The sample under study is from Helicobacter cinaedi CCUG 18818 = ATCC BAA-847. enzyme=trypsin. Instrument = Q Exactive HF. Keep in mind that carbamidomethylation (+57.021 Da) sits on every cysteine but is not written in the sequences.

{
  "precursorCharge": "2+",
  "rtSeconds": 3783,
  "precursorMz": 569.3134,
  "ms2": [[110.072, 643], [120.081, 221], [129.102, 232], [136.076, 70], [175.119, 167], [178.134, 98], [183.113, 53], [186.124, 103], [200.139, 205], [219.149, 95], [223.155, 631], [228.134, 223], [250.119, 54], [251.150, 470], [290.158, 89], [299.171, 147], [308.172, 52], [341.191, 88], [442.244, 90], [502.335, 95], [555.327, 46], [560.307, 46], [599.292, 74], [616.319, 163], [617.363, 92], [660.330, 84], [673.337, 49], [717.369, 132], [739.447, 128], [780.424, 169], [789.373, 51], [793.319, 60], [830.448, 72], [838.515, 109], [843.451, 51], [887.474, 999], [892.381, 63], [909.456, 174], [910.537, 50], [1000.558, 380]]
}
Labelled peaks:
m/z 175.12: y1
m/z 616.32: y5
m/z 717.37: y6
m/z 830.45: y7
m/z 887.47: y8
m/z 1000.56: y9
m/z 251.15: b2
m/z 308.17: b3
m/z 599.29: y5-NH3
m/z 290.16: b3-H2O
m/z 223.16: a2
m/z 560.31: precursor-H2O++
m/z 110.07: immonium H
Peptide call: HLGITPAWSR
How sure: 0.99
Modified residues: none
Share of listed intensity explained: 57%
Cleavages seen: 6 of 9
Stretches of unproven order: P6-S9